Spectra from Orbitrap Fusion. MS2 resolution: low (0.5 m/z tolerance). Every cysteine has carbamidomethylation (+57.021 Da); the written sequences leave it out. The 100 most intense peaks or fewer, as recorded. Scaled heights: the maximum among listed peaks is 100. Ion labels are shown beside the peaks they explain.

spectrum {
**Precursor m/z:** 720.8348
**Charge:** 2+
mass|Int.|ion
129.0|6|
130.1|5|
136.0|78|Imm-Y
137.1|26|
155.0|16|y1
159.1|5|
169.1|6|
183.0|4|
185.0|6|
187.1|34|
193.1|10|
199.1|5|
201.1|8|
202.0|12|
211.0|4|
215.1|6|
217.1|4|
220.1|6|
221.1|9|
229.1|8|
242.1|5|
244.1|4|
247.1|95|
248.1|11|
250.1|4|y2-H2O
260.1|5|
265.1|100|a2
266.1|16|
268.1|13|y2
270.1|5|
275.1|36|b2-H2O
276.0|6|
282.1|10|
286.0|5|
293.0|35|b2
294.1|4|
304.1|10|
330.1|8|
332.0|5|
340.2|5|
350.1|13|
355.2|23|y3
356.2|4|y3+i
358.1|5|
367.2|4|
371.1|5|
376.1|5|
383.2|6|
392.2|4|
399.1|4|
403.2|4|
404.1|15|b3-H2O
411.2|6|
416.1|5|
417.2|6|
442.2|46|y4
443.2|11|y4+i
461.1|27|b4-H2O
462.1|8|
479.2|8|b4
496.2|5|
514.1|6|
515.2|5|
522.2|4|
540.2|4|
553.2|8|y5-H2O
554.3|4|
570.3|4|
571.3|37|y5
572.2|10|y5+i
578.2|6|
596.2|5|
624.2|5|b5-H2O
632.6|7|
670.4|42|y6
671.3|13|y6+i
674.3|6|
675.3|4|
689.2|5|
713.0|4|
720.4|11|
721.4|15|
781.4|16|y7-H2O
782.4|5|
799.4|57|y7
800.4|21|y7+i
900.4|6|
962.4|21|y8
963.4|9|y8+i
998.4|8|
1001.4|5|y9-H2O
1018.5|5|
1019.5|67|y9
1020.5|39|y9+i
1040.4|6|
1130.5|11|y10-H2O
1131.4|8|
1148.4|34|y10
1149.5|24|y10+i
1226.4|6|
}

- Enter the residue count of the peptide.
  Residue count: 12.

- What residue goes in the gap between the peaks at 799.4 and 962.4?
  The gap comes to 163.0. The residue that fits is tyrosine (Y), residue mass 163.1.

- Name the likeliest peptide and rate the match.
  EYEGYEVESSLK[Label:13C(6)15N(2)] (high)

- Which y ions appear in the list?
  y1, y2, y3, y4, y5, y6, y7, y8, y9 and y10.